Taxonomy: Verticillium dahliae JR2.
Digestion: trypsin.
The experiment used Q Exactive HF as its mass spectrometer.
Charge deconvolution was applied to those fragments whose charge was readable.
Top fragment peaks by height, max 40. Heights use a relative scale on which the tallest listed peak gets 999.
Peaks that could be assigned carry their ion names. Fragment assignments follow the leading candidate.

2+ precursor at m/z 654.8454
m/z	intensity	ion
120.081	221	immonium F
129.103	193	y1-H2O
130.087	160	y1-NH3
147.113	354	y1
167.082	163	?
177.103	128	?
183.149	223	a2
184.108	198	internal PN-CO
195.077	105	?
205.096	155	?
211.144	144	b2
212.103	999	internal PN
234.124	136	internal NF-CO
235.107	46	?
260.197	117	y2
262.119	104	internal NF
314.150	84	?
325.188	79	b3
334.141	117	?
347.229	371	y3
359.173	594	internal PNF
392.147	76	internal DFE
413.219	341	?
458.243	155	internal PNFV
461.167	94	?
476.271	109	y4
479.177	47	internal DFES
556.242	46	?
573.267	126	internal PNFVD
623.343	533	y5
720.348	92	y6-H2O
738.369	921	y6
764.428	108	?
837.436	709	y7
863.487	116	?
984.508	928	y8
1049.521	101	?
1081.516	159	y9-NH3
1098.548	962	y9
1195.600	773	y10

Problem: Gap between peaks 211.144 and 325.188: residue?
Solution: The distance between the peaks is 114.044, which fits the residue mass of asparagine (N), 114.043.

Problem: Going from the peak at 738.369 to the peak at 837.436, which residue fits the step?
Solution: Here the gap is 99.067, a match for valine (V) with its residue mass of 99.068.

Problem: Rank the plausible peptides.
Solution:
- IPNFVDFESLK: confident, 99%

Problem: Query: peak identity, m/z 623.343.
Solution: The signal at m/z 623.343 is annotated y5: the last 5 residues (FESLK), charge 1+.

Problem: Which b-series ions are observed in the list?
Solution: b2 and b3.

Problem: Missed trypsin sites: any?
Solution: None were missed.

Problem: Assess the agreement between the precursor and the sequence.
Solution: The m/z calculates to 654.8454, so the error is +0.1 ppm.